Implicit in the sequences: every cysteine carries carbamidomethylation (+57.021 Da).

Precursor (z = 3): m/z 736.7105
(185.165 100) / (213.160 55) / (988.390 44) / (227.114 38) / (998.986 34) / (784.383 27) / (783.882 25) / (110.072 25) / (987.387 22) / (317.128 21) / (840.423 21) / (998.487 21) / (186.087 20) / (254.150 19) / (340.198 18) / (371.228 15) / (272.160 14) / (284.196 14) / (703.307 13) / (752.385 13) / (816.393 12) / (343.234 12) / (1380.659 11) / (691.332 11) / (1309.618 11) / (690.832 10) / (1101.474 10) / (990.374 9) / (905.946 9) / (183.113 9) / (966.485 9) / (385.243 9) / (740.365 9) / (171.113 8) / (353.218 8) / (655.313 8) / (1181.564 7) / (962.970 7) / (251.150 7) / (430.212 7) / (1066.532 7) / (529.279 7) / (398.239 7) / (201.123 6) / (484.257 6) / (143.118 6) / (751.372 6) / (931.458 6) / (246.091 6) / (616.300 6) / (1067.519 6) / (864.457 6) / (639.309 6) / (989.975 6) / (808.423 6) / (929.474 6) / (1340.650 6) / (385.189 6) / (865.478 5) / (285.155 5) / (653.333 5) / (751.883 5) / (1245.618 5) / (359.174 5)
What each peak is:
227.11: y2+
340.20: y3+
703.31: y6+
816.39: y7+
929.47: y8+
1066.53: y9+
1181.56: y10+
1309.62: y12+
655.31: y12++
1380.66: y13+
690.83: y13++
740.37: y14++
783.88: y15++
840.42: y16++
905.95: y17++
962.97: y18++
998.49: y19++
213.16: b2+
284.20: b3+
398.24: b4+
529.28: b5+
639.31: y6-CH4SO+
865.48: y8-CH4SO+
1245.62: y12-CH4SO+
751.88: y15-CH4SO++
808.42: y16-CH4SO++
966.49: y19-CH4SO++
989.98: y19-NH3++
185.17: a2+
143.12: int. VA-CO
171.11: int. VA
183.11: int. LS-H2O
186.09: int. AN
201.12: int. LS
246.09: int. NM
251.15: int. HI
285.16: int. VAN
317.13: int. ANM
359.17: int. NML
371.23: int. LSVA
430.21: int. ANML
110.07: imm. H
691.33: y13++ isotope
784.38: y15++ isotope
998.99: y19++ isotope
Suggested sequence: LVANMLSVAGADHIITM[Oxidation]DLHA
Confidence: 99%
Next best: none
Chemical formula: C95H158N26O30S2 | Monoisotopic mass: 2207.1079 Da | Error: +0.8 ppm | Intensity explained: 76% | Bonds covered: 15 of 20 | Residues whose order the peaks leave open: L1-V2, G10-A11, T16-D18, H20-A21

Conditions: Material from Homo sapiens was analysed. Fragmentation: HCD.